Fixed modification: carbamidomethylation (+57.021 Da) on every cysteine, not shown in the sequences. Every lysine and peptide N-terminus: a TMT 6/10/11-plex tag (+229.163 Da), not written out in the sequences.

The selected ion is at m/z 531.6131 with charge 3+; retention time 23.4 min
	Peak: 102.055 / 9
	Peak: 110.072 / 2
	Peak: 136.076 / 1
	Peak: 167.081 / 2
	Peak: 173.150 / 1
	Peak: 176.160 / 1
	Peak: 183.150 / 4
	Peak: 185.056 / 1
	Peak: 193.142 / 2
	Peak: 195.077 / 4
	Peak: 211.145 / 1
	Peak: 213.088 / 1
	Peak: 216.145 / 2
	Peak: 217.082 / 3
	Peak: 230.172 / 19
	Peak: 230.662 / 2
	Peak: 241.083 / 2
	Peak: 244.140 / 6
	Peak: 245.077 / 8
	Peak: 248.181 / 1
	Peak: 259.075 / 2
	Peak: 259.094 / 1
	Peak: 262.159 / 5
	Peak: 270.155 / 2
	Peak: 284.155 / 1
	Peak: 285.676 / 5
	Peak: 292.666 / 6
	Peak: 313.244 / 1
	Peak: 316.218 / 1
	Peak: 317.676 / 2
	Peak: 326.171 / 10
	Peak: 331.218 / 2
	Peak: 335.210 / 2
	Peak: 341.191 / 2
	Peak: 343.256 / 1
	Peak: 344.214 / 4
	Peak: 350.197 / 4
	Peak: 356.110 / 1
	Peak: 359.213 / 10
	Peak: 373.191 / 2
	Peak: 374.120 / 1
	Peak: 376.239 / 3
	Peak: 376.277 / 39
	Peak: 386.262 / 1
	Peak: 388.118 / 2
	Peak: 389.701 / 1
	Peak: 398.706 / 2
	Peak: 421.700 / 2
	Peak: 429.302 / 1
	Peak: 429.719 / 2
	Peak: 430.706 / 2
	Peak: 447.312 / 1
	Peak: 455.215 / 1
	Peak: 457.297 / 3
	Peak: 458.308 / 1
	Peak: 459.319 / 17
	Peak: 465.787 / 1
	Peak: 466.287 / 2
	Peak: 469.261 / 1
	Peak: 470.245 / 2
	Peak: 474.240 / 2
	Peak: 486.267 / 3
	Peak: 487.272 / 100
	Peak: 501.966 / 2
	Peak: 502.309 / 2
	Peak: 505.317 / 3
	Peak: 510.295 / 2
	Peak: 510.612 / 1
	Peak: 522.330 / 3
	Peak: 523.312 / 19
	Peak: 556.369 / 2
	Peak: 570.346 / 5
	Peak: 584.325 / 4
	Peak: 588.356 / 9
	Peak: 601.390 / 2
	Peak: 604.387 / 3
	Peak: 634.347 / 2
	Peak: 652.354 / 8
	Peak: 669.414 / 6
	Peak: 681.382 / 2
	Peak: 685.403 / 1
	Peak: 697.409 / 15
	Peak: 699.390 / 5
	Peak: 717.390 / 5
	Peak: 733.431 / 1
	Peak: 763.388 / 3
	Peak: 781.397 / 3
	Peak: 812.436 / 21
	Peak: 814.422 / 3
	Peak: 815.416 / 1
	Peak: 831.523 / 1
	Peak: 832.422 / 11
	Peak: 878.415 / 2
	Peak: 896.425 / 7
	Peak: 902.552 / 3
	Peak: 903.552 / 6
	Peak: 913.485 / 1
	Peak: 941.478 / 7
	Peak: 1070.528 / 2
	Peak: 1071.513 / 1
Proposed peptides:
1) EQPLDEEM[Oxidation]K (0.99)
Monoisotopic mass: 1591.8169 Da
Intensity explained: 68%
Cleavages seen: 8 of 8
Taxon: Mus musculus
Neutral mass: 1591.817 Da
Order not shown by the fragments: none
Labelled peaks: 102.06 imm. E, 183.15 internal-PL-CO, 211.15 internal-PL, 217.08 internal-DE-CO, 230.17 cleaved tag, 241.08 internal-EE-H2O, 245.08 internal-DE, 259.09 internal-EE, 262.16 y2++, 317.68 y3-H2O++, 326.17 internal-PLD, 331.22 a1, 356.11 internal-DEE-H2O, 359.21 b1, 374.12 internal-DEE, 376.28 y1, 455.22 internal-PLDE, 469.26 b2-H2O, 470.25 b2-NH3, 487.27 b2, 523.31 y2, 584.33 b3, 588.36 y3-CH4SO, 634.35 y3-H2O, 652.35 y3, 669.41 a4, 697.41 b4, 763.39 y4-H2O, 781.40 y4, 812.44 b5, 832.42 y5-CH4SO, 878.42 y5-H2O, 896.43 y5, 913.49 a6, 941.48 b6, 1070.53 b7

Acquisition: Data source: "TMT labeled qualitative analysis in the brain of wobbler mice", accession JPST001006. Organism(s): Mus musculus. Conditions of this sample: material: brain; tmt mix: wobbler and wild type; fraction: 12. Protease: trypsin. Instrument used: Q Exactive.